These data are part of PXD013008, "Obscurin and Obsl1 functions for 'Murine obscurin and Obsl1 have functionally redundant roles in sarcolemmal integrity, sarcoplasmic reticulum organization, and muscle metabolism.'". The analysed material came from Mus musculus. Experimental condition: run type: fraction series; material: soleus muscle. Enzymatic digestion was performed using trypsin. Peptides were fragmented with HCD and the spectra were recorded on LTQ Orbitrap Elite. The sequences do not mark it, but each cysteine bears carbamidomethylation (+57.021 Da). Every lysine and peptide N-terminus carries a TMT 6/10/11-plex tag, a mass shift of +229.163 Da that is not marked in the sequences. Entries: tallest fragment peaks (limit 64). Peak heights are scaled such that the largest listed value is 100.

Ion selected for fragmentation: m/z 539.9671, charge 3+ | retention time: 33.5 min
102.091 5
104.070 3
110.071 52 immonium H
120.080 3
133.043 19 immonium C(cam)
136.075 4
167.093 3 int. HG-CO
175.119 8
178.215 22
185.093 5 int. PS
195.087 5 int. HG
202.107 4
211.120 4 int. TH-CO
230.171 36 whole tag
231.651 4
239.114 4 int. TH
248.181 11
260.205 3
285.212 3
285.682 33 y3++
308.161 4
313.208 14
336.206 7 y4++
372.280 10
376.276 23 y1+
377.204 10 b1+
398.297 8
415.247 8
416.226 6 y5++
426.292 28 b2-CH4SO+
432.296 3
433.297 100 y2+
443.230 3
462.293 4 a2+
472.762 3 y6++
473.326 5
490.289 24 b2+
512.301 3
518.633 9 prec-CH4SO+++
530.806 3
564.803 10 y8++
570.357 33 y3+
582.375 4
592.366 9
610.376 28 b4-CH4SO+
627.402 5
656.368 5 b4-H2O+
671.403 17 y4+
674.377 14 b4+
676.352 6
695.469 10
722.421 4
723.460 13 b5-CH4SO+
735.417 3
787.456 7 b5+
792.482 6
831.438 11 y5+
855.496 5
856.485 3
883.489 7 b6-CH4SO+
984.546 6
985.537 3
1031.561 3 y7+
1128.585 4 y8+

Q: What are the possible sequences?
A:
1. M(ox)IPSLCTHGK [near certain, 99%]